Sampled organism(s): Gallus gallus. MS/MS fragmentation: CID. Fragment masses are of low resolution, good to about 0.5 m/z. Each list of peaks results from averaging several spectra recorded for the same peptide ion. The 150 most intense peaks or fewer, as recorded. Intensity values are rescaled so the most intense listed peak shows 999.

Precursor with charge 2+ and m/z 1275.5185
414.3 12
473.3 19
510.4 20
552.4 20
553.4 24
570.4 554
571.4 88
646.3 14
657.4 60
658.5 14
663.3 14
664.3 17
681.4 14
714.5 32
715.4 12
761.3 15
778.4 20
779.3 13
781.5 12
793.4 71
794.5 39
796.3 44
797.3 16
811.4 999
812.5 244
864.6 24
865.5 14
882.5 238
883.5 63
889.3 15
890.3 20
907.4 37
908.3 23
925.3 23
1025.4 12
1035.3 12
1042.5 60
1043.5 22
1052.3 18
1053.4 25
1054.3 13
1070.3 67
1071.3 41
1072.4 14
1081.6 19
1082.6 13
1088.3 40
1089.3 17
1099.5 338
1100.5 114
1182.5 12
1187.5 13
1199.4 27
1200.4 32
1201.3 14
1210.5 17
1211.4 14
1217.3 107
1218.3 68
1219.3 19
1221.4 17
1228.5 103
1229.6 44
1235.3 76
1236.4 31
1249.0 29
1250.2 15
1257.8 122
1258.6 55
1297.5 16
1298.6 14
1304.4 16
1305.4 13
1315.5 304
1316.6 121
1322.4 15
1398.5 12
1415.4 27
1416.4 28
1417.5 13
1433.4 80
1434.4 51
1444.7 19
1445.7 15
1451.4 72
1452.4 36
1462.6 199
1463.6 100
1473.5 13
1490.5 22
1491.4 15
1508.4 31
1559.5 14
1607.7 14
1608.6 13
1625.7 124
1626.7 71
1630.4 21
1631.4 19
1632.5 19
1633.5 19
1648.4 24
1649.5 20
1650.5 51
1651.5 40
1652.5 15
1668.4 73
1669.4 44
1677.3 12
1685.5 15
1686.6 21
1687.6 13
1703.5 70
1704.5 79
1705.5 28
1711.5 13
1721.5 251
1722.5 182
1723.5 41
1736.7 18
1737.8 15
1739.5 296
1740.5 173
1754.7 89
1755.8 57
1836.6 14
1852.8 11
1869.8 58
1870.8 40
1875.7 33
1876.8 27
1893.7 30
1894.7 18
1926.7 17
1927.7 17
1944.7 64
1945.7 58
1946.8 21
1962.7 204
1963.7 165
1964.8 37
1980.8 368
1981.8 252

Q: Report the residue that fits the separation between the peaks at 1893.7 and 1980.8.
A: They sit 87.1 apart, and that matches serine (S) (residue mass 87.0).

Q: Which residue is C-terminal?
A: That is arginine (R).

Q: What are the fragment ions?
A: 570.4 -> y5; 657.4 -> y6; 811.4 -> y8; 882.5 -> y9; 1042.5 -> y10; 1099.5 -> y11; 1228.5 -> y12; 1315.5 -> y13; 1462.6 -> y14; 1625.7 -> y15; 1754.7 -> y16; 1869.8 -> y17; 796.3 -> b7; 925.3 -> b8; 1088.3 -> b9; 1451.4 -> b12; 1739.5 -> b15; 1893.7 -> b17; 1980.8 -> b18; 793.4 -> y8-H2O; 778.4 -> b7-H2O; 907.4 -> b8-H2O; 1070.3 -> b9-H2O; 1433.4 -> b12-H2O; 1490.5 -> b13-H2O; 1650.5 -> b14-H2O; 1721.5 -> b15-H2O; 1875.7 -> b17-H2O; 1962.7 -> b18-H2O; 571.4 -> y5 13C; 658.5 -> y6 13C; 794.5 -> y8-H2O 13C; 797.3 -> b7 13C; 812.5 -> y8 13C; 883.5 -> y9 13C; 1043.5 -> y10 13C; 1089.3 -> b9 13C; 1100.5 -> y11 13C; 1229.6 -> y12 13C; 1316.6 -> y13 13C; 1434.4 -> b12-H2O 13C; 1452.4 -> b12 13C; 1463.6 -> y14 13C; 1491.4 -> b13-H2O 13C; 1626.7 -> y15 13C; 1722.5 -> b15-H2O 13C; 1740.5 -> b15 13C; 1755.8 -> y16 13C; 1870.8 -> y17 13C; 1894.7 -> b17 13C; 1981.8 -> b18 13C

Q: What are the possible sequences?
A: TGTC(+57.02)NFDEYFSEGC(+57.02)APGSPPNSR - 99%

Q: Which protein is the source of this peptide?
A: Ovotransferrin (P02789), residues 494 to 516.

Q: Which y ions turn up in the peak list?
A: y5, y6, y8, y9, y10, y11, y12, y13, y14, y15, y16 and y17.

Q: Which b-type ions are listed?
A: b7, b8, b9, b12, b15, b17 and b18.